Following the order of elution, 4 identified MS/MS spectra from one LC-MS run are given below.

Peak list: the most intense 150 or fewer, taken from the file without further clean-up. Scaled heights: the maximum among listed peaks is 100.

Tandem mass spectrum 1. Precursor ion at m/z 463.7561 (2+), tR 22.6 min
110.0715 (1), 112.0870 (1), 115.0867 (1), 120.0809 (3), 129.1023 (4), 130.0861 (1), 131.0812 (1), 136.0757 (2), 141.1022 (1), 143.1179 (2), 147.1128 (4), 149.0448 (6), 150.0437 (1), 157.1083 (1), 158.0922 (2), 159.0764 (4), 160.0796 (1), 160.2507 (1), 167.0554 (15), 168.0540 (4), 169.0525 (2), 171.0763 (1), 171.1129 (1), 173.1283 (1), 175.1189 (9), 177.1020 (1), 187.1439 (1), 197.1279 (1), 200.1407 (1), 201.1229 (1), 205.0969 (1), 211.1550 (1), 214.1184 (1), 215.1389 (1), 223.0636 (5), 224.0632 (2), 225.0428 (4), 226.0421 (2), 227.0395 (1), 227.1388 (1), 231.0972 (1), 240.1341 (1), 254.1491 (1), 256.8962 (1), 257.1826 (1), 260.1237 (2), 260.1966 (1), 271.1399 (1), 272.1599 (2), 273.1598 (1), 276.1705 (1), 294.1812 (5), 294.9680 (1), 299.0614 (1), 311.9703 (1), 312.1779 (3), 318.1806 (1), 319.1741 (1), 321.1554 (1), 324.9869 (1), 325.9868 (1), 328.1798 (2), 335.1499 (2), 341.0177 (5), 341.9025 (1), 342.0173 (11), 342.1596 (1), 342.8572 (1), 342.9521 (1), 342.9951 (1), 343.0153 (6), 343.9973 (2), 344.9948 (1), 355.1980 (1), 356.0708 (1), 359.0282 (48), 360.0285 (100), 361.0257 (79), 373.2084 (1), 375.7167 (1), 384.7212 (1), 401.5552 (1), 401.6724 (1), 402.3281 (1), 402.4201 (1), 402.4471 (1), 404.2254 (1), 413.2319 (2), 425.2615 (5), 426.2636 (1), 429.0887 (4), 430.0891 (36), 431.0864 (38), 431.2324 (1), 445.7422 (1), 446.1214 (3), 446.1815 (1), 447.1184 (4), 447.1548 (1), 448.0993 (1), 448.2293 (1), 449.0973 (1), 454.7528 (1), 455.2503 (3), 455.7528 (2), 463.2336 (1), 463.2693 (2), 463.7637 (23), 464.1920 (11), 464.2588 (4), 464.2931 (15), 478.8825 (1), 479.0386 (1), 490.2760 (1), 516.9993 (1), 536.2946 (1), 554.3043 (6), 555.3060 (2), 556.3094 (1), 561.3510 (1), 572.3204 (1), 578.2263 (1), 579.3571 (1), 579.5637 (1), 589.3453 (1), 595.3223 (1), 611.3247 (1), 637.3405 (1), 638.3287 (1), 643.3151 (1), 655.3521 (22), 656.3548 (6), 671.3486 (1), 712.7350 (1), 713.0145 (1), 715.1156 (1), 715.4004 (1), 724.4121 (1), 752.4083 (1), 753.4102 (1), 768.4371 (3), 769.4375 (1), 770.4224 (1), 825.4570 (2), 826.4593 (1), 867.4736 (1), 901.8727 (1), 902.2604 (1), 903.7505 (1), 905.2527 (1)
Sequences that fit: {"TGITEIHR": "highly likely"}
Share of listed intensity explained: 14%; Cleavages seen: 7 of 7; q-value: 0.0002; Species: Phaffia rhodozyma; Order not fixed by the main ion series: none
Ion assignments: 655.35 = y5, 175.12 = y1, 554.30 = y4, 656.35 = y5 isotope, 425.26 = y3, 159.08 = b2, 768.44 = y6, 312.18 = y2, 825.46 = y7, 328.18 = y5^2, 413.23 = y7^2, 555.31 = y4 isotope, 272.16 = b3, 158.09 = y1-NH3, 384.72 = y6^2, 110.07 = Imm-H, 131.08 = a2, 254.15 = b3-H2O, 637.34 = y5-H2O, 826.46 = y7 isotope, 556.31 = y4 2nd isotope, 373.21 = b4, 112.09 = Imm-R-NH3, 769.44 = y6 isotope, 426.26 = y3 isotope, 638.33 = y5-NH3, 404.23 = y7-H2O^2, 536.29 = y4-H2O, 454.75 = prec-H2O^2, 160.08 = b2 isotope, 355.20 = b4-H2O, 319.17 = y5-H2O^2, 375.72 = y6-H2O^2, 157.11 = y1-H2O

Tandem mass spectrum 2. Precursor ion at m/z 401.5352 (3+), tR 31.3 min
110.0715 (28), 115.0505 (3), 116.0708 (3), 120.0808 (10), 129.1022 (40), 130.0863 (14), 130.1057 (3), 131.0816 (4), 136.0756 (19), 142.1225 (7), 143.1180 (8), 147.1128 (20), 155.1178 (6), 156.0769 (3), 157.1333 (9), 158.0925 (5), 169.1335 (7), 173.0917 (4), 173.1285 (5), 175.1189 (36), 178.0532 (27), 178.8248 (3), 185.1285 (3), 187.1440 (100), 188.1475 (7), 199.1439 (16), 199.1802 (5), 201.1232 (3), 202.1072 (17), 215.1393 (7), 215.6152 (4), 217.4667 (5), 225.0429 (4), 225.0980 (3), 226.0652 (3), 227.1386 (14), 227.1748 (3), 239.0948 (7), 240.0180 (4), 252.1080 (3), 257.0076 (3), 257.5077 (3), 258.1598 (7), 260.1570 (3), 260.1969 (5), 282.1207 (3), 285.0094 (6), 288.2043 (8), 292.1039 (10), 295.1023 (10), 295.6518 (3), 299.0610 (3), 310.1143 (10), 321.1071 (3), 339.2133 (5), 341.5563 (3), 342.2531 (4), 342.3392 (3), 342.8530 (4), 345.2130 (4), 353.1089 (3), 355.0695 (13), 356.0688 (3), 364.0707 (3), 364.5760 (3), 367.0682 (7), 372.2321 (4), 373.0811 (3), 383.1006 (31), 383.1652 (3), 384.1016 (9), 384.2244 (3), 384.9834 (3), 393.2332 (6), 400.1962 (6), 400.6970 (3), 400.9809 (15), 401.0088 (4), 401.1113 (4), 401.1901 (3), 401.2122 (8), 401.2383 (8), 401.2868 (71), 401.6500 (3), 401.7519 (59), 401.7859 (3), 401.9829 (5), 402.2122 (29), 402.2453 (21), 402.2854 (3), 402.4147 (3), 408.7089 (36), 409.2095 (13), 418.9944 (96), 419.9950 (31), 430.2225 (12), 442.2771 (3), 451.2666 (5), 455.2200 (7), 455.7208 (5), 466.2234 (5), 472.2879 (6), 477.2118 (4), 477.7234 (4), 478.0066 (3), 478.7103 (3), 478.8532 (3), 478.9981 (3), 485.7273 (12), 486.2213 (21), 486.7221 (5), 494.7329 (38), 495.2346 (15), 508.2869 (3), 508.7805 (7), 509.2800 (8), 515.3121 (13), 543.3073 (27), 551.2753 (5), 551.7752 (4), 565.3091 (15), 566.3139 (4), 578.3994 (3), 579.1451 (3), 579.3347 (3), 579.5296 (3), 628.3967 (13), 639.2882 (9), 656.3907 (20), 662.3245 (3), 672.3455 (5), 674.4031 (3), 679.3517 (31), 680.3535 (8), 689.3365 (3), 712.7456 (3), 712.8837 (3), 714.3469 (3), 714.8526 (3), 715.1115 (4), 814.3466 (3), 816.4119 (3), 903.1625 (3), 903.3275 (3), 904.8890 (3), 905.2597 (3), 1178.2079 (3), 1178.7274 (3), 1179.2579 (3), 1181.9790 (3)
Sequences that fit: {"TIGDHNNYLR": "almost certain"}
Share of listed intensity explained: 30%; Cleavages seen: 9 of 9; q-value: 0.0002; Species: Phaffia rhodozyma; Order not fixed by the main ion series: none
Ion assignments: 187.14 = a2, 494.73 = y8^2, 175.12 = y1, 408.71 = y6^2, 679.35 = y5, 110.07 = Imm-H, 486.22 = y8-NH3^2, 136.08 = Imm-Y, 495.23 = y8^2 isotope, 565.31 = y4, 409.21 = y6^2 isotope, 485.73 = y8-H2O^2, 310.11 = internal-GDH, 680.35 = y5 isotope, 288.20 = y2, 215.14 = b2, 188.15 = a2 isotope, 451.27 = y3, 486.72 = y8-NH3^2 isotope, 551.28 = y9^2, 466.22 = y7^2, 158.09 = y1-NH3, 551.78 = y9^2 isotope, 566.31 = y4 isotope, 662.32 = y5-NH3, 816.41 = y6

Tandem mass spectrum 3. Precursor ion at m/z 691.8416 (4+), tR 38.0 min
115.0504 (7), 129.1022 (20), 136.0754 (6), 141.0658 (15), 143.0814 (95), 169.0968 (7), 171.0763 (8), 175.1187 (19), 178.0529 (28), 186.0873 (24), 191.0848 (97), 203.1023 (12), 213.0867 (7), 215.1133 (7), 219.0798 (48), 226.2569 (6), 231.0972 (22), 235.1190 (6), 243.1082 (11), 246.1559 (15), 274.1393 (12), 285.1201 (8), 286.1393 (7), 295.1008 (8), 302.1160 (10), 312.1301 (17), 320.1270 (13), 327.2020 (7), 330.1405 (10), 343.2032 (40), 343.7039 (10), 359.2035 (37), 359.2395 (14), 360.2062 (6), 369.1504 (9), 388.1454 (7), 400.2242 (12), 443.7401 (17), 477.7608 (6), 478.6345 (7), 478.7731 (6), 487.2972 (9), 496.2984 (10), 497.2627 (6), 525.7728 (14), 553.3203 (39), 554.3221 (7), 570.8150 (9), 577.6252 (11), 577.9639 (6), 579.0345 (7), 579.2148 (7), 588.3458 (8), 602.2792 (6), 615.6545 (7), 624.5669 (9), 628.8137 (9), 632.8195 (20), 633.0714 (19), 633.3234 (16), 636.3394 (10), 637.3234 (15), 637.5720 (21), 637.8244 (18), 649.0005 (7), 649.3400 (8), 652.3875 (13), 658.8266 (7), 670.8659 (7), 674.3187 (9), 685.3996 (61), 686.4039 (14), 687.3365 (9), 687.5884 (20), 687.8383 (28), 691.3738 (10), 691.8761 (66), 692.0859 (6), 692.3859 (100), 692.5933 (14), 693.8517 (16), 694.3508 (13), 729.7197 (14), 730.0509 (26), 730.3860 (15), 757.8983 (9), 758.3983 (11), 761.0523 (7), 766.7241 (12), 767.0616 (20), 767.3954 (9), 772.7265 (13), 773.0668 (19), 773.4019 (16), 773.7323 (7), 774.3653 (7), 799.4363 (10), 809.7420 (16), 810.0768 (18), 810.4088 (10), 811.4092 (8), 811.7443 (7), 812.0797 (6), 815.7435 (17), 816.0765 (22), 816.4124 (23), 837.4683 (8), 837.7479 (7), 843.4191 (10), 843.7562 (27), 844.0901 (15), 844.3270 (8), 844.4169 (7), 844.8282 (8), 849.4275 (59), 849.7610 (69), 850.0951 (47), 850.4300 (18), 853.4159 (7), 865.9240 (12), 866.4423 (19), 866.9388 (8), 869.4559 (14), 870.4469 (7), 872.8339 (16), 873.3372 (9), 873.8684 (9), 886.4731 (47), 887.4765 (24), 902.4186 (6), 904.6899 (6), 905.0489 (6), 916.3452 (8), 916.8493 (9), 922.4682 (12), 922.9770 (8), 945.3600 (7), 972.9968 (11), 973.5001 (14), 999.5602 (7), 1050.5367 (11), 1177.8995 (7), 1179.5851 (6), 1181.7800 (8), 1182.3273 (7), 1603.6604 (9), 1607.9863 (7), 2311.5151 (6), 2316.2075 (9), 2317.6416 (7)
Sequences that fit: {"SMTEEK(+114.04)TLSEKDSNAISNPTKPSR": "almost certain"}
Share of listed intensity explained: 49%; Cleavages seen: 17 of 23; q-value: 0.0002; Species: Phaffia rhodozyma; Order not fixed by the main ion series: S1-M2, T7-L8, S9-E10, S13-A15, P22-S23
Ion assignments: 191.08 = a2, 849.76 = y22^3 isotope, 685.40 = y6, 849.43 = y22^3, 219.08 = b2, 886.47 = y8, 850.10 = y22^3 2nd isotope, 343.20 = y6^2, 359.20 = y3, 687.84 = prec-NH3^4 isotope, 730.05 = y19^3 isotope, 887.48 = y8 isotope, 186.09 = internal-NA, 816.41 = y21^3 2nd isotope, 231.10 = internal-TE, 816.08 = y21^3 isotope, 637.57 = y22^4 isotope, 687.59 = prec-NH3^4, 175.12 = y1, 773.07 = y20^3 isotope, 637.82 = y22^4 2nd isotope, 850.43 = y22^3 3rd isotope, 443.74 = y8^2, 815.74 = y21^3, 693.85 = y13^2, 773.40 = y20^3 2nd isotope, 730.39 = y19^3 2nd isotope, 637.32 = y22^4, 686.40 = y6 isotope, 729.72 = y19^3, 973.50 = y18^2 isotope, 772.73 = y20^3, 320.13 = b3, 694.35 = y13^2 isotope, 203.10 = internal-TE-CO, 400.22 = y7^2, 577.63 = y16^3, 758.40 = y14^2 isotope, 973.00 = y18^2, 343.70 = y6^2 isotope, 636.34 = y12^2, 302.12 = b3-H2O, 799.44 = y7, 757.90 = y14^2, 487.30 = y4, 687.34 = prec-H2O^4, 588.35 = y5, 649.34 = y18^3 isotope, 649.00 = y18^3, 773.73 = y20^3 3rd isotope, 999.56 = y9, 388.15 = internal-DSNA, 213.09 = internal-TE-H2O, 327.20 = internal-PTK, 577.96 = y16^3 isotope, 360.21 = y3 isotope, 602.28 = internal-TEEK(+114.04)

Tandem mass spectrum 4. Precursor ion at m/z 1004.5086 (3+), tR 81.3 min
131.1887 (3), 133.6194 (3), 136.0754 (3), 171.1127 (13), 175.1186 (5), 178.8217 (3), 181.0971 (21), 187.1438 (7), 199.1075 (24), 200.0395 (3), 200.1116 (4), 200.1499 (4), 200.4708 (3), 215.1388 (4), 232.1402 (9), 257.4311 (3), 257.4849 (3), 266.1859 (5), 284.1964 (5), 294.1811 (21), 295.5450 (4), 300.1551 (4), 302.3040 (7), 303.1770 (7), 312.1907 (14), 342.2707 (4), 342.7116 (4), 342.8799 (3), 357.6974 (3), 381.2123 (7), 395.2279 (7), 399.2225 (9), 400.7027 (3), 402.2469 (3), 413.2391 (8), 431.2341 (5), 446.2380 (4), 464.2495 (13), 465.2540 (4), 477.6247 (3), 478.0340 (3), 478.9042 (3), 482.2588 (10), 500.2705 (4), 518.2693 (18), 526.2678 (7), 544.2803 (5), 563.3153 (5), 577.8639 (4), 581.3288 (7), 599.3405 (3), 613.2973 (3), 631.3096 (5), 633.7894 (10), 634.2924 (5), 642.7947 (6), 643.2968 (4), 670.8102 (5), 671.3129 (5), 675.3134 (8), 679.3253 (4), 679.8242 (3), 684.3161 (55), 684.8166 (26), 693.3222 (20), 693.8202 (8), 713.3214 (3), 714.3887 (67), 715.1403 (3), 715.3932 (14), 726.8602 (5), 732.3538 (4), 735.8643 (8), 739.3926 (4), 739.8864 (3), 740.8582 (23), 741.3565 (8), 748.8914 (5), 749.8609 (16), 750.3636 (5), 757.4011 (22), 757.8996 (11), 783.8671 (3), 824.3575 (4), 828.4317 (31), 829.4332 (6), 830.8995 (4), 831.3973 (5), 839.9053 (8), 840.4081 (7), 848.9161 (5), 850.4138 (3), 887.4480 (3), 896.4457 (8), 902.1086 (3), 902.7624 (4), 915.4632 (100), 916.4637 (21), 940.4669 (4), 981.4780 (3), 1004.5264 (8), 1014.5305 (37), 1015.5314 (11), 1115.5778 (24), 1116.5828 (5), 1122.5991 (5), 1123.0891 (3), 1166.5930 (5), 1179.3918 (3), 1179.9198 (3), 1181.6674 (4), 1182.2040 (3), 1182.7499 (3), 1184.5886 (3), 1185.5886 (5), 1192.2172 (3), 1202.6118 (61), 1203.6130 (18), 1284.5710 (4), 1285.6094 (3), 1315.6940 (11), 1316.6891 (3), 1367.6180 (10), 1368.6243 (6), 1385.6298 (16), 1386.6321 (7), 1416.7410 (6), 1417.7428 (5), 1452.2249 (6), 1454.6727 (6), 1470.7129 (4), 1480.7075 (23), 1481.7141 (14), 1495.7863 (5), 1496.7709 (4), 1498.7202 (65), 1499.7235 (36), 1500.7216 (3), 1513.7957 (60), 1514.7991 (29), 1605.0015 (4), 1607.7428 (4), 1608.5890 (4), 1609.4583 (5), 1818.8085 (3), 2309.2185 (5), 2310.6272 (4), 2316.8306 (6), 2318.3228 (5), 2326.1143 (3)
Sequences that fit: {"TPTLMSPTHSSSGTIPTISTVSNPVSQAGR": "almost certain"}
Share of listed intensity explained: 78%; Cleavages seen: 21 of 29; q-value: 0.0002; Species: Phaffia rhodozyma; Order not fixed by the main ion series: T1-P2, P7-G13, P24-V25
Ion assignments: 915.46 = y9, 714.39 = y7, 1498.72 = b15, 1202.61 = y12, 1513.80 = y15, 684.32 = b14-H2O^2, 1014.53 = y10, 1499.72 = b15 isotope, 828.43 = y8, 1514.80 = y15 isotope, 684.82 = b14-H2O^2 isotope, 1115.58 = y11, 199.11 = b2, 740.86 = b15-H2O^2, 1480.71 = b15-H2O, 757.40 = y15^2, 181.10 = b2-H2O, 916.46 = y9 isotope, 294.18 = internal-PTL-H2O, 693.32 = b14^2, 1203.61 = y12 isotope, 518.27 = y5, 749.86 = b15^2, 1385.63 = b14, 312.19 = internal-PTL, 1481.71 = b15-H2O isotope, 715.39 = y7 isotope, 171.11 = a2, 1015.53 = y10 isotope, 1315.69 = y13, 757.90 = y15^2 isotope, 1367.62 = b14-H2O, 633.79 = b13-H2O^2, 399.22 = internal-PTIS, 232.14 = y2, 413.24 = b4, 741.36 = b15-H2O^2 isotope, 693.82 = b14^2 isotope, 896.45 = b18-H2O^2, 839.91 = b17-H2O^2, 1386.63 = b14 isotope, 187.14 = internal-TL-CO, 303.18 = y3, 395.23 = b4-H2O, 840.41 = b17-H2O^2 isotope, 526.27 = b5-H2O, 829.43 = y8 isotope, 642.79 = b13^2, 1368.62 = b14-H2O isotope, 1416.74 = y14, 544.28 = b5, 631.31 = b6, 1116.58 = y11 isotope, 634.29 = b13-H2O^2 isotope, 175.12 = y1, 748.89 = y15-NH3^2, 1185.59 = y12-NH3, 1417.74 = y14 isotope, 431.23 = y4, 750.36 = b15^2 isotope, 1495.79 = y15-H2O, 848.92 = b17^2, 300.16 = b3, 643.30 = b13^2 isotope, 1496.77 = y15-NH3, 500.27 = internal-PTIST, 200.11 = b2 isotope, 215.14 = internal-TL, 357.70 = y7^2, 599.34 = internal-PTISTV, 613.30 = b6-H2O, 1316.69 = y13 isotope, 1500.72 = b15 2nd isotope

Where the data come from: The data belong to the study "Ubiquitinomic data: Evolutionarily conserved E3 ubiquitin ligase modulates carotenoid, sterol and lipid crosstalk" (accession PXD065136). The biological source of the sample is Phaffia rhodozyma. The sample: strain: CBS 6938; genotype: wild type; material: cells; time: 12 h culture; extract: K-ε-GG ubiquitin remnant peptide enrichment. Enzyme: trypsin. The peptide ions were fragmented by HCD; the mass spectrometer was Q Exactive HF-X.